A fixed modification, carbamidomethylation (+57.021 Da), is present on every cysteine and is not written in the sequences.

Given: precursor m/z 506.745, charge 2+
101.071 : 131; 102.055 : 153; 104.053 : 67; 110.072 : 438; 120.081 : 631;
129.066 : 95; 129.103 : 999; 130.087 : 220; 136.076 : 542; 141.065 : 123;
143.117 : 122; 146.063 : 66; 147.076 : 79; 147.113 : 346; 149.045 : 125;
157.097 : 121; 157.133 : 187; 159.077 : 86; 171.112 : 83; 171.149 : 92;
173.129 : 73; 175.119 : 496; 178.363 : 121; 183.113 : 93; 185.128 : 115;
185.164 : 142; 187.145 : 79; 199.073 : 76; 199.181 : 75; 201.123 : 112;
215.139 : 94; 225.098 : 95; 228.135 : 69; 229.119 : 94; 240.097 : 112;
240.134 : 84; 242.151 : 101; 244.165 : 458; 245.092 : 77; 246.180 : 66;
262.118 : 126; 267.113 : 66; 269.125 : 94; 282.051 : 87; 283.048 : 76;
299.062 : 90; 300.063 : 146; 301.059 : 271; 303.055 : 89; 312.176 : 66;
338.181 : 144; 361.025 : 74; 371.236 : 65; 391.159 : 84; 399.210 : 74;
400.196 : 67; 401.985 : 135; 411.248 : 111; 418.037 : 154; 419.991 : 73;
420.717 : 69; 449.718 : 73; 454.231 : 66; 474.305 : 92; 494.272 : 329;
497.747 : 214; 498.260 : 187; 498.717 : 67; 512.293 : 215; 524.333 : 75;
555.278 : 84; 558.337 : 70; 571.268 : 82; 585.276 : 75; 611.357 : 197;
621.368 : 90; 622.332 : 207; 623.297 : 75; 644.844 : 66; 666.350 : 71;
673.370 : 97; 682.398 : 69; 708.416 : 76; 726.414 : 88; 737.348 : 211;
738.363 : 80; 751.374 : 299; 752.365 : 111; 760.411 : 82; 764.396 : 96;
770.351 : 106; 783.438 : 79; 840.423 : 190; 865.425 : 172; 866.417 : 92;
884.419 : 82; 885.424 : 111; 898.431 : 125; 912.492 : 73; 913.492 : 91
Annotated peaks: {"y1": 175.119, "y2": 338.181, "y4": 494.272, "y5": 622.332, "y6": 751.374, "y7": 865.425, "b2": 262.118, "b3": 391.159, "b2-17": 245.092, "imm. Q": 101.071, "imm. E": 102.055, "imm. F": 120.081, "imm. Y": 136.076}
Candidates:
1. FNEQGVYR (0.99)
Cleavages seen: 6 of 7
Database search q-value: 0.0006
From protein: DUF2850 domain-containing protein (VC_A0971, Q9KKX9)
Position in protein: 58-65
Taxon: Vibrio cholerae
Observed mass: 1011.475 Da
Order taken from the database: G5-V6

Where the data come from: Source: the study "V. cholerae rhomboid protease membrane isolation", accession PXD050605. This one is from Vibrio cholerae O1 biovar El Tor str. N16961. Recorded for this sample: strain: N16961; material: membrane fraction; fraction: gel band 10. Enzymatic digestion was performed using trypsin. Instrument | Orbitrap Fusion Lumos.